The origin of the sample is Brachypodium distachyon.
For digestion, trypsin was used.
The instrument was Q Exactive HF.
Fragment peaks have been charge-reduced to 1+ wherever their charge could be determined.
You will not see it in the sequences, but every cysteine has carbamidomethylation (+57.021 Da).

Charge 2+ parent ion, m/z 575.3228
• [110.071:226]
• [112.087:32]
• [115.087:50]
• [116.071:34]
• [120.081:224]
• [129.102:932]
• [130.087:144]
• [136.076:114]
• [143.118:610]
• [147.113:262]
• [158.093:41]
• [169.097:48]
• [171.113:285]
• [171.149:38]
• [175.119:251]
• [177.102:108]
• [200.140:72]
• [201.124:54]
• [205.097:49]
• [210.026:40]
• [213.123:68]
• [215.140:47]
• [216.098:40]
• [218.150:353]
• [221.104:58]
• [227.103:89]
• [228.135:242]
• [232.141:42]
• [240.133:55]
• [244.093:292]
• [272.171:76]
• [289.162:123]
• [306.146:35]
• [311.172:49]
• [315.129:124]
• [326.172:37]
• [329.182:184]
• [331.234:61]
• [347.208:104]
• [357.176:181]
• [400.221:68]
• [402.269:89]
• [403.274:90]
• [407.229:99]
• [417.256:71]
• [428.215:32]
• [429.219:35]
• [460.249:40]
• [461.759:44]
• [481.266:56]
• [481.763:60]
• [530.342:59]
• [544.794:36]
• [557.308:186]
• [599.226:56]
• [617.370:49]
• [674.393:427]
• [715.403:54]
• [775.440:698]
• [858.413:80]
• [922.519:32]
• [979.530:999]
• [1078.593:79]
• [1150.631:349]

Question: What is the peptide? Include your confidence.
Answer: AVGFTVVPGFR, probability 98%

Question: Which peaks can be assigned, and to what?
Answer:
175.12  y1
775.44  y7
922.52  y8
461.76  y8^2
979.53  y9
1078.59  y10
171.11  b2
228.14  b3
674.39  b7
158.09  y1-NH3
481.27  y9-H2O^2
481.76  y9-NH3^2
557.31  b6-H2O
143.12  a2
200.14  a3
177.10  internal GF-CO
201.12  internal TV
205.10  internal GF
306.15  internal GFT
112.09  imm. R-NH3
120.08  imm. F

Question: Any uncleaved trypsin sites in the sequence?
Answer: No site was missed.